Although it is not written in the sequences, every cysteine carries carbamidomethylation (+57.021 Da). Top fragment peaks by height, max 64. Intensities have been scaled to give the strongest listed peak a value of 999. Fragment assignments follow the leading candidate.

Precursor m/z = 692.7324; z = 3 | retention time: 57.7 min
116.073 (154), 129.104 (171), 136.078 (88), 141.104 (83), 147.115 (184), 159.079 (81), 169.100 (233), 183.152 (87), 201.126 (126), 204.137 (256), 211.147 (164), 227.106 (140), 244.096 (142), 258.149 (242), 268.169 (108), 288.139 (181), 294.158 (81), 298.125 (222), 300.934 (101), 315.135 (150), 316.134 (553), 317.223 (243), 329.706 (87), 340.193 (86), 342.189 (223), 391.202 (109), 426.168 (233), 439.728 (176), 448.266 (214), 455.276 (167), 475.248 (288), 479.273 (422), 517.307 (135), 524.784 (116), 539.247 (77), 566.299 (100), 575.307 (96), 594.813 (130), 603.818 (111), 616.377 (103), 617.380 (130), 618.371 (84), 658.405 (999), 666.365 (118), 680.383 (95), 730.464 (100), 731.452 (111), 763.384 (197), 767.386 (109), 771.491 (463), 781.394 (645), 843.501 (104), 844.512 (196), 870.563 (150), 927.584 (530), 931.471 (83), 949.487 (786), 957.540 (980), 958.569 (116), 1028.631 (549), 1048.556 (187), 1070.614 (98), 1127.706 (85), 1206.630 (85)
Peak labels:
mz,ion
147.115,y1 +K
204.137,y2 +G
317.223,y3 +I
448.266,y4 +M
658.405,y6 +PI
329.706,y6++
771.491,y7 +L
870.563,y8 +V
927.584,y9 +G
1028.631,y10 +T
1127.706,y11 +V
294.158,b3 +VGH
666.365,b7
781.394,b8 +D
391.202,b8++
439.728,b9++ +P
949.487,b10 +A
475.248,b10++
1048.556,b11 +V
524.784,b11++
575.307,b12++ +T
1206.630,b13 +G
603.818,b13++
763.384,b8-H2O
931.471,b10-H2O
566.299,b12-H2O++
594.813,b13-H2O++
129.104,a2
141.104,int(PA-CO)
159.079,int(TG)
169.100,int(PA)
183.152,int(LP-CO)
201.126,int(VT)
211.147,int(LP)
258.149,int(VTG)
268.169,int(PAV)
342.189,int(PIM)
455.276,int(LPIM)
Top candidate: VGHTGTLDPAVTGVLPIMIGK 0.99
Modifications: none
Molecular formula: C93H158N24O27S
Intensity explained: 64%
Source protein: tRNA pseudouridine synthase B (truB, A0A2X0QRZ1)
Organism: Brochothrix thermosphacta

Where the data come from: Experimental condition: material: bacterial cells; medium: meat simulation medium; time: exponential growth phase. Cleaved with trypsin. Measured on Q Exactive HF-X (HCD).